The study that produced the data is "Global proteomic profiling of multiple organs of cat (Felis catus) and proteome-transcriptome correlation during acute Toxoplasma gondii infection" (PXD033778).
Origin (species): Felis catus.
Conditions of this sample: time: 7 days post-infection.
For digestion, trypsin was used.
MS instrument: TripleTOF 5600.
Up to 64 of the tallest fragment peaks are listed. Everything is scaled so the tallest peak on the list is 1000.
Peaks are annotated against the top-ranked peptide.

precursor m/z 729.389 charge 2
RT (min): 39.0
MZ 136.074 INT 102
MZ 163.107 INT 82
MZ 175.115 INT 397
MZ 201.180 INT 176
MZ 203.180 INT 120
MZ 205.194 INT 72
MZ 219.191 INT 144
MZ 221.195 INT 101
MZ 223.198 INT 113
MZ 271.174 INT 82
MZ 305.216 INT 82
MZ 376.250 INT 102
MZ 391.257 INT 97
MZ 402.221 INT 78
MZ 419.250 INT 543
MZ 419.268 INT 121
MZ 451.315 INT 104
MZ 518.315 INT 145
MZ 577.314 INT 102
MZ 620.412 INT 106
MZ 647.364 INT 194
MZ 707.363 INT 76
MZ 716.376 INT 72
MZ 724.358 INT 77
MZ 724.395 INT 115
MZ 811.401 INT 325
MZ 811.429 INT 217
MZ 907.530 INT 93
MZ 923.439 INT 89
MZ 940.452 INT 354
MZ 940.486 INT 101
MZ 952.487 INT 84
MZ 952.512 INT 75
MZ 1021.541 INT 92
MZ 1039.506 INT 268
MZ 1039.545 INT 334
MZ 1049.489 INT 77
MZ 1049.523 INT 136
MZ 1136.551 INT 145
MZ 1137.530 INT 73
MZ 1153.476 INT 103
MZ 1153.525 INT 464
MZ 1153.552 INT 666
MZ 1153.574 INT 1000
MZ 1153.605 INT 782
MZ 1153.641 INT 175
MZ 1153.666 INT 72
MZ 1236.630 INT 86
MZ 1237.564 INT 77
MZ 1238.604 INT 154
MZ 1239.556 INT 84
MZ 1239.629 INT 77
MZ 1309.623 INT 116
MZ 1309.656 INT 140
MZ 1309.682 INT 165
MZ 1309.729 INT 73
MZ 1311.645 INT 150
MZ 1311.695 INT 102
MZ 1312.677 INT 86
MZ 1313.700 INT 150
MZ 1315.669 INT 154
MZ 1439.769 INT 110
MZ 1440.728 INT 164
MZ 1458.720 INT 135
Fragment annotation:
m/z 577.314: y5
m/z 724.395: y6 +F
m/z 811.401: y7 +S
m/z 940.452: y8 +E
m/z 1039.506: y9 +V
m/z 419.250: b1 +[+304.2054]-N
m/z 518.315: b2 +V
m/z 647.364: b3 +E
m/z 952.512: b6 +SFA
m/z 1039.545: b7 +S
m/z 271.174: y2-NH3
m/z 402.221: y3-NH3
m/z 707.363: y6-NH3
m/z 923.439: y8-NH3
m/z 716.376: b4-H2O
m/z 1021.541: b7-H2O
m/z 1153.552: b8-NH3
m/z 391.257: a1
Best candidate: [+304.2054]-NVESFASMLR
Conf.: 0.99
Mods: an iTRAQ 8-plex tag on the N-terminus
Formula: C56[13C]7H104N17[15N]O19S
Monoisotopic mass: 1456.7651 Da
Explained intensity: 33%
Backbone bonds with an ion: 7 of 9
Source protein: Mitochondrial ribosomal protein S28 (MRPS28, A0ABI7W7H4)
Position in protein: 77-86
Organism: Felis catus
Precursor neutral mass: 1456.763 Da
Order taken from the database: M8-R10